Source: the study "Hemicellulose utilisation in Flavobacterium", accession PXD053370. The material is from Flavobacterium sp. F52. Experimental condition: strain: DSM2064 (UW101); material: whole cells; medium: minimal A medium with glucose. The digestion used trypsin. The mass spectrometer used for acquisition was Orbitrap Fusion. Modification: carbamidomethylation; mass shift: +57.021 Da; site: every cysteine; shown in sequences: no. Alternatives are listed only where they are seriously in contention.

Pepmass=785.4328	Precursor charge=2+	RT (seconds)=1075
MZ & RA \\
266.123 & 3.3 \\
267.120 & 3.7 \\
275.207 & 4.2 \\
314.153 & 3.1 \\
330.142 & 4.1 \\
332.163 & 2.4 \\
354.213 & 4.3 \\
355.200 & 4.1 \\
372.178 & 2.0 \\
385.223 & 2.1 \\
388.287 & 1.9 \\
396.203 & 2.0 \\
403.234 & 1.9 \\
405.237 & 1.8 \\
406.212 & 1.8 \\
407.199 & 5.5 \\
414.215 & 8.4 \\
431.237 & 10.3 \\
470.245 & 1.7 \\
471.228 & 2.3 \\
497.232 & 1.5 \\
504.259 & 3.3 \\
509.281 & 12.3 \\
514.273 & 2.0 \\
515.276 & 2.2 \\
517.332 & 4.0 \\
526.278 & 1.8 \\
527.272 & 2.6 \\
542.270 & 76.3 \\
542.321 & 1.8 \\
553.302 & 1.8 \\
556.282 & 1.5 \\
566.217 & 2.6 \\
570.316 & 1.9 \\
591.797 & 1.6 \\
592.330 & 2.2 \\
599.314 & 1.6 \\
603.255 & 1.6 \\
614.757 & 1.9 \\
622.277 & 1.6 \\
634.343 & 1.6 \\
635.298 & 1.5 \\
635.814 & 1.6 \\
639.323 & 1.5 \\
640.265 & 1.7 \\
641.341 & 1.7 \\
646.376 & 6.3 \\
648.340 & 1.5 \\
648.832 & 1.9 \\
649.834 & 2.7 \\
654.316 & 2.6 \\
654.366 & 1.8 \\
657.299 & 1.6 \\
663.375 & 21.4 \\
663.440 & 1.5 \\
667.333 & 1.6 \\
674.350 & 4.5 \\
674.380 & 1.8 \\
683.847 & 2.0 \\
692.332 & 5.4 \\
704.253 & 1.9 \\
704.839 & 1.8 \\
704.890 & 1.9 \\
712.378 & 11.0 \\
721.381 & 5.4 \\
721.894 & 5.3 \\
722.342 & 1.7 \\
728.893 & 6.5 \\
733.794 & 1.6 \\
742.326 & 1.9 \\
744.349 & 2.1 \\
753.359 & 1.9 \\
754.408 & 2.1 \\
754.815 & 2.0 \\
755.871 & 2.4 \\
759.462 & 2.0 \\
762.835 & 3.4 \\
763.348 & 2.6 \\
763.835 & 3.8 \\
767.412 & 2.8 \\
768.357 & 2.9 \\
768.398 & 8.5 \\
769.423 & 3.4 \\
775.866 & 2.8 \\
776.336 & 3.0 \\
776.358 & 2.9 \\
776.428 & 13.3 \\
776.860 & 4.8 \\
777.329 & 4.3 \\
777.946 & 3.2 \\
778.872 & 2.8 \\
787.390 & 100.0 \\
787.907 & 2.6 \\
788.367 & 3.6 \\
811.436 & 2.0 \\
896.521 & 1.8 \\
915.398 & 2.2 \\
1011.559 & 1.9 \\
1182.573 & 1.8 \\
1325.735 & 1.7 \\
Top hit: IMSVKDHIEEIKK - confident
Modifications: none
Chemical formula: C69H120N18O21S
Monoisotopic mass: 1568.8596 Da
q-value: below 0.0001
Measured neutral mass: 1568.851 Da
Order not fixed by the main ion series: none
Fragment matches:
* 275.207 = y2
* 314.153 = b3-18
* 332.163 = b3
* 372.178 = int IEE
* 388.287 = y3
* 403.234 = a4
* 406.212 = b7^2+
* 431.237 = b4
* 517.332 = y4
* 527.272 = b9^2+
* 570.316 = y9^2+
* 591.797 = b10^2+
* 639.323 = b11-18^2+
* 646.376 = y5
* 648.340 = b11^2+
* 654.366 = y11-18^2+
* 663.375 = y11^2+
* 674.350 = b6
* 712.378 = b12^2+
* 728.893 = y12^2+
* 759.462 = y6
* 776.428 = precursor-18^2+
* 896.521 = y7
* 1011.559 = y8
* 1182.573 = b10
* 1325.735 = y11